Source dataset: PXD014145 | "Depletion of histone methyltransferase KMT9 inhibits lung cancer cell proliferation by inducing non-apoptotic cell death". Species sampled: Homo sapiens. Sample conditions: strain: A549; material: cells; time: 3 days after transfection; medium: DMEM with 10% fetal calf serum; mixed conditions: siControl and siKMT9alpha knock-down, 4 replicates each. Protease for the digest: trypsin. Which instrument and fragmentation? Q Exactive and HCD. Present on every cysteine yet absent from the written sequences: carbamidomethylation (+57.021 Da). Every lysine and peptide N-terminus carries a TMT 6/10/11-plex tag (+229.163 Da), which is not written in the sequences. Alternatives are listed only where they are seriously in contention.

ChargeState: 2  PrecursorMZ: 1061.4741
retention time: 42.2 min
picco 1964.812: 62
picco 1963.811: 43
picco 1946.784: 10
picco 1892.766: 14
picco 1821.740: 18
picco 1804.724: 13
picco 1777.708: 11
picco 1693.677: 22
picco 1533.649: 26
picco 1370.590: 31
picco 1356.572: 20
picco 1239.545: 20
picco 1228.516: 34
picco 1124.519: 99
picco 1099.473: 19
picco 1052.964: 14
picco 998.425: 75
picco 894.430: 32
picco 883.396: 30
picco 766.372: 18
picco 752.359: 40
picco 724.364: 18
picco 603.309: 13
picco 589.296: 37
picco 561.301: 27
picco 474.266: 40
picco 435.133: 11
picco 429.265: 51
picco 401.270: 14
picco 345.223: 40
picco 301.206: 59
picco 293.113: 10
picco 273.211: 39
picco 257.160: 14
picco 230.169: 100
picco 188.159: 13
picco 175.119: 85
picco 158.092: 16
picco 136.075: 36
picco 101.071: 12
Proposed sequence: AQCYMDTEQYEEAVR
Confidence in the match: confident, 99%
PTMs: only the fixed ones; Precursor error: -0.4 ppm; Protein's organism: Homo sapiens; Neutral mass: 2120.934 Da
Fragment matches: y1 +R = 175.12 | y3 +AV = 345.22 | y4 +E = 474.27 | y5 +E = 603.31 | y6 +Y = 766.37 | y7 +Q = 894.43 | y9 +TE = 1124.52 | y10 +D = 1239.55 | y11 +M = 1370.59 | y12 +Y = 1533.65 | y13 +C = 1693.68 | y14 +Q = 1821.74 | b1 +A = 301.21 | b2 +Q = 429.27 | b3 +C = 589.30 | b4 +Y = 752.36 | b5 +M = 883.40 | b6 +D = 998.43 | b7 +T = 1099.47 | b8 +E = 1228.52 | b9 +Q = 1356.57 | b12 +YEE = 1777.71 | y1-NH3 = 158.09 | y2-NH3 = 257.16 | y14-NH3 = 1804.72 | a1 = 273.21 | a2 = 401.27 | a3 = 561.30 | a4 = 724.36 | precursor-NH3^2+ = 1052.96 | internal YE = 293.11 | immonium Q = 101.07 | immonium Y = 136.08 | intact tag = 230.17